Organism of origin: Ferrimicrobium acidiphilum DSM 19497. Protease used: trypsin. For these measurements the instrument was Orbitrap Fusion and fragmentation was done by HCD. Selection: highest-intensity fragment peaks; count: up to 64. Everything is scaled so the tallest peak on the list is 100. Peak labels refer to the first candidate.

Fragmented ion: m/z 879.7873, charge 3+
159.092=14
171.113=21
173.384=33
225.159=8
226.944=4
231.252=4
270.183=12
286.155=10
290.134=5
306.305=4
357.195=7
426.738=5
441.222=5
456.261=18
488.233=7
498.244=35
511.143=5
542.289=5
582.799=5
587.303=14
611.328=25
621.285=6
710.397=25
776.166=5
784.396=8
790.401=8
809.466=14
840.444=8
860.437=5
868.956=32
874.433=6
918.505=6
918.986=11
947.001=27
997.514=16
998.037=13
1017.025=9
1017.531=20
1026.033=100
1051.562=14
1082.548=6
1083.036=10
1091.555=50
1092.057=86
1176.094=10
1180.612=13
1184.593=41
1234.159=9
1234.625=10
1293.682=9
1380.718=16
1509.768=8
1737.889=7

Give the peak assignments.
441.222: y3, 498.244: y4, 611.328: y5, 710.397: y6, 809.466: y7, 1051.562: y9, 1180.612: y10, 1293.682: y11, 1380.718: y12, 1509.768: y13, 840.444: y15^2, 868.956: y16^2, 947.001: y18^2, 997.514: y19^2, 1026.033: y20^2, 1091.555: y21^2, 1184.593: y22^2, 171.113: b2, 270.183: b3, 456.261: b4, 587.303: b5, 286.155: y2-H2O, 860.437: y16-NH3^2, 1017.025: y20-H2O^2, 1017.531: y20-NH3^2, 1082.548: y21-H2O^2, 1083.036: y21-NH3^2, 1176.094: y22-NH3^2, 357.195: int AVW, 488.233: int AVWM, 159.092: imm. W, 1092.057: y21^2 M+1

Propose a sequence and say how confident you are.
VAVWMGTGVGGLESLENQVVIGHER (prob. 99%)

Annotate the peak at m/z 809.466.
m/z: 809.466 | Ion: y7 | Description: the last 7 residues (VVIGHER), charge 1+

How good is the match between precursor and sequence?
The calculated m/z comes out at 879.7866, for an error of +0.8 ppm.

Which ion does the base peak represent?
The peak at m/z 1026.033 is y20^2: the last 20 residues (GTGVGGLESLENQVVIGHER), charge 2+.

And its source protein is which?
3-oxoacyl-[acyl-carrier-protein] synthase 2 (fabF2, A0A0D8FRM2), residues 94 to 118.